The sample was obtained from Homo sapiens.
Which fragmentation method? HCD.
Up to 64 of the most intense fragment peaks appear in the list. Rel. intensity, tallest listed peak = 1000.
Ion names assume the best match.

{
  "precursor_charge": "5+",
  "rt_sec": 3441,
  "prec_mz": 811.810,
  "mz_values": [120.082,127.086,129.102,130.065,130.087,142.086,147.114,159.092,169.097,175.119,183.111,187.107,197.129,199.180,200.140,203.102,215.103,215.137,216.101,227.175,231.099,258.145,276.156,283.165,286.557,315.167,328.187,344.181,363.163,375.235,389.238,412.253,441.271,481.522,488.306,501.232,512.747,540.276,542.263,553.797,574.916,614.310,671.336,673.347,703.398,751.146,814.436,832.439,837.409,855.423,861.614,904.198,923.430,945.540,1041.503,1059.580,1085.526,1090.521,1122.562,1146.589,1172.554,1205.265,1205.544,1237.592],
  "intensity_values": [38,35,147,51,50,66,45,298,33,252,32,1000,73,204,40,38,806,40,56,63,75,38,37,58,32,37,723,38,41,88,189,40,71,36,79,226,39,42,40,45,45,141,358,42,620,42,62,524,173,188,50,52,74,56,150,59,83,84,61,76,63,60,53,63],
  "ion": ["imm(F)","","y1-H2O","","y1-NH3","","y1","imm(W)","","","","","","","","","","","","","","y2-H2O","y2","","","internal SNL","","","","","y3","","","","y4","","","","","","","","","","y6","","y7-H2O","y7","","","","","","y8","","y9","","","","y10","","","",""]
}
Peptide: (+43.01)-PAVESIQDSPLPKKAEGDLGPSWVC(+57.02)GFSNLESQVLEK - highly likely
Chemical formula: C178H280N46O60S | Calculated mass: 4053.9994 Da | Cleavages seen: 9 of 36 | From protein: Tubulin-specific chaperone C (TBCC, Q15814) | Residues: 160-196 | Precursor neutral mass: 4054.014 Da | Order taken from the database: P1-F27, S32-Q33